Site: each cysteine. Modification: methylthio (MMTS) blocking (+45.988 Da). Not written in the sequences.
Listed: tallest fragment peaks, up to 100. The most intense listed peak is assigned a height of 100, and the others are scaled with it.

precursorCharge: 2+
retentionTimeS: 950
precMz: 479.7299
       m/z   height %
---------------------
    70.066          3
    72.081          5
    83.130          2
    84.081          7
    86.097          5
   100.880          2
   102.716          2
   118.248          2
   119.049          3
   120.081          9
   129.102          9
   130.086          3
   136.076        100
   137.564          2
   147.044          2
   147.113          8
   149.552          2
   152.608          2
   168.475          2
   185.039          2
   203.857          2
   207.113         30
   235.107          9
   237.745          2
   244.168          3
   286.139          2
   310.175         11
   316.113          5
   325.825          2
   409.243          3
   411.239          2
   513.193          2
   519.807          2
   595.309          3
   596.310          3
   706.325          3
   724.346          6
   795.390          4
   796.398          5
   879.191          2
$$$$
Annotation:
y1 +K: 147.113
y2 +Y: 310.175
y3 +V: 409.243
y5 +GE: 595.309
y6 +E: 724.346
y7 +A: 795.390
b2 +YA: 235.107
y1-18: 129.102
y1-17: 130.086
a2: 207.113
internal GEV: 286.139
internal EGE: 316.113
Imm-V: 72.081
Imm-K-17: 84.081
Imm-Y: 136.076
Best hit: YAEGEVYK, very high
Formula: C44H63N9O15; Calculated mass: 957.4444 Da; Error: +0.9 ppm; Intensity explained: 74%; Bond coverage: 6 of 7; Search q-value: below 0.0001; Protein match: Apolipophorins (LOC103518760, A0A3Q0JGS1); Location: 18-25; Measured neutral mass: 957.445 Da; Stretches of unproven order: G4-E5

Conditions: The biological material was derived from Diaphorina citri. Whole psyllids cryoground, TCA/acetone precipitation, urea/TEAB resuspension, DTT reduction, MMTS alkylation, trypsin digestion, MCX SPE cleanup; LC-MS/MS on a Q Exactive. Protease for the digest: trypsin. The peptides were measured on Q Exactive.